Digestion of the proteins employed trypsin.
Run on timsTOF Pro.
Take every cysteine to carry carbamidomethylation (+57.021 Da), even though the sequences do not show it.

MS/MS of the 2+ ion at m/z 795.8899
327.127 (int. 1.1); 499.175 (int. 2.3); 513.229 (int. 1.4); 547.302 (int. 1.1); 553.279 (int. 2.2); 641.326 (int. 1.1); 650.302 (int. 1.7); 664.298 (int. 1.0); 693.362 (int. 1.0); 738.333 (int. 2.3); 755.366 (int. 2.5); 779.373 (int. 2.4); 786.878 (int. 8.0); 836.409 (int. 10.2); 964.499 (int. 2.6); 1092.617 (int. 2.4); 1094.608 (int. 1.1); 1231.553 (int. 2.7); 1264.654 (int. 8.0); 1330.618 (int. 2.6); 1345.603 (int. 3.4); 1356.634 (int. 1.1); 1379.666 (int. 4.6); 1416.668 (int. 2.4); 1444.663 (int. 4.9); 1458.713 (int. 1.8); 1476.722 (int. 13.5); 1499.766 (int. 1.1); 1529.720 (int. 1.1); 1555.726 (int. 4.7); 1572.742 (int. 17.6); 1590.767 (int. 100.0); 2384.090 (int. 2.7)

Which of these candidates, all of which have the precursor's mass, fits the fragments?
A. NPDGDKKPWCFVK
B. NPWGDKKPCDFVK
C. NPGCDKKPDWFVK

NPDGDKKPWCFVK, choice A. b and y ions matched in the spectrum: 12 for A, 4 for B and 4 for C.

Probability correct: 0.99
Fragment assignments: y4 (553.279), y6 (836.409), y7 (964.499), y8 (1092.617), y10 (1264.654), y11 (1379.666), y12 (1476.722), b3 (327.127), b5 (499.175), b7 (755.366), b11 (1345.603), b12 (1444.663), y12-H2O (1458.713), b7-NH3 (738.333), b11-H2O++ (664.298), a12 (1416.668), prec-H2O++ (786.878), prec (1590.767), int. PDGDK (513.229), int. PDGDKK (641.326)